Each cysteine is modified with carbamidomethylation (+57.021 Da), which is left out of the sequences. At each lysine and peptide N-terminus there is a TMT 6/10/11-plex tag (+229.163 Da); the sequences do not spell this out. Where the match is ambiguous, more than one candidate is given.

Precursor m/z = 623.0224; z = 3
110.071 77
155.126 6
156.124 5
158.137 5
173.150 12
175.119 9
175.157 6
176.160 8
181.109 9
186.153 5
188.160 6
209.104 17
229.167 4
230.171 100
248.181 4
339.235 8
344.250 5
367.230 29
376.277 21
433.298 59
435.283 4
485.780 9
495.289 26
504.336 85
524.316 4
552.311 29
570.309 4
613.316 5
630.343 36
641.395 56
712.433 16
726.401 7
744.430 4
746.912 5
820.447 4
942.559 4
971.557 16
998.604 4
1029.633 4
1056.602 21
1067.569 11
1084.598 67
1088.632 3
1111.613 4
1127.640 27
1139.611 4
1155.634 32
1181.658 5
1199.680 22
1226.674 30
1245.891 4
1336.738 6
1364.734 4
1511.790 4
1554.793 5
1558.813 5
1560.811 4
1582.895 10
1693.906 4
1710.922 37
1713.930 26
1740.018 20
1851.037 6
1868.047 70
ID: REDLLNNAAHAGK 0.99
Modifications: only the fixed ones
Elemental formula: C74[13C]8H137N23[15N]2O24
Precursor error: -1.3 ppm
Matched intensity: 60%
Bond coverage: 8 of 12
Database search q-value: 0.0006
From protein: 4-aminobutyrate aminotransferase, mitochondrial (ABAT, P80404)
Protein positions: 401-413
Protein's organism: Homo sapiens
Order not shown by the fragments: R1-D3, L4-N6
What each peak is:
  230.171 tag ion
  504.336 y3
  110.071 Imm-H
  1084.598 b7
  433.298 y2
  641.395 y4
  630.343 b3
  1155.634 b8
  1226.674 b9
  1127.640 a8
  1056.602 a7
  376.277 y1
  209.104 AH internal
  712.433 y5
  1067.569 b7-NH3
  181.109 AH-CO internal
  485.780 b6 2+
  726.401 b4-NH3
  613.316 b3-NH3

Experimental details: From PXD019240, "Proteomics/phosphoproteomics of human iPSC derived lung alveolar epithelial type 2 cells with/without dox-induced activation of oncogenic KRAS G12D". This one is from Homo sapiens. Recorded for this sample: strain: iPSC line with NKX2-1 GFP and SFTPC tdTomato reporters; material: iPSC-derived alveolar epithelial type 2 cells; genotype: doxycycline-inducible KRAS G12D in AAVS1; extract: whole proteome; tmt mix: doxycycline vs vehicle. Proteolysis: trypsin. What were the spectra measured on? Q Exactive HF-X. Fragments with a clear isotope pattern were recalculated as singly charged ions.